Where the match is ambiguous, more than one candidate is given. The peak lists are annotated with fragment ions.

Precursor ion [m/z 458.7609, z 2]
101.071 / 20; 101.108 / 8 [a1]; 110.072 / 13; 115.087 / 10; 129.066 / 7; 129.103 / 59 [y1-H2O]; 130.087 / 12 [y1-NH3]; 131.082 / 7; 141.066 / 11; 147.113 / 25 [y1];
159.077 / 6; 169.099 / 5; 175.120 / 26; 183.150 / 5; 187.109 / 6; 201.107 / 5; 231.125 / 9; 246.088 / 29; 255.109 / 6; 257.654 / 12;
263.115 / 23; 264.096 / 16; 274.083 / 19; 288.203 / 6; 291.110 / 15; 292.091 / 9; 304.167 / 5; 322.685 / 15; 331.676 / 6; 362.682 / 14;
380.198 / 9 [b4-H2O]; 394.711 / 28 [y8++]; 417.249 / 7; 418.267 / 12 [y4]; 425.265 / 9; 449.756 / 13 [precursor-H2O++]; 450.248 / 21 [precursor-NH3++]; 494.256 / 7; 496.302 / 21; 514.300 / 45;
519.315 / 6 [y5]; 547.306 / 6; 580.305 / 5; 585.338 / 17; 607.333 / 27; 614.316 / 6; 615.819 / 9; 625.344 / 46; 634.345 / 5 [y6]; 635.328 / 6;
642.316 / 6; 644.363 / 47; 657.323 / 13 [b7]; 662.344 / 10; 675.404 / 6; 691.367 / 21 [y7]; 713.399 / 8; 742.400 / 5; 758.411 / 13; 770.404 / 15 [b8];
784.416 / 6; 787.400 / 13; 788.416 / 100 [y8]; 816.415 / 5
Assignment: KPGDTTGIK - confident, 99%
Modified residues: none; Formula: C39H69N11O14; Intensity explained: 35%; Cleavages seen: 7 of 8; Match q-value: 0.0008; Source protein: DRTGG domain-containing protein (SAMN02745219_01242, A0A1M6EMC6); Neutral mass: 915.507 Da; Cleavage: one end was not made by the enzyme; Stretches of unproven order: T6-G7

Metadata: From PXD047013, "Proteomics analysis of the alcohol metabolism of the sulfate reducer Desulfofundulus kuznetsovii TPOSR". The specimen is from Desulfofundulus sp. TPOSR. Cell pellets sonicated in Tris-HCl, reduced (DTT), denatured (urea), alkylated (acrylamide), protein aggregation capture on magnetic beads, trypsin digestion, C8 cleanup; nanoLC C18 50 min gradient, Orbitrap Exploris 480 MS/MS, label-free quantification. Conditions of this sample: strain: TPOSR (DSM 110707); genome: GCF_011393055.1; material: cells; treatment: lactate (20 mM) as electron donor; time: mid-exponential phase. Peptides were produced with trypsin as the protease. Acquired on Orbitrap Exploris 480 with HCD.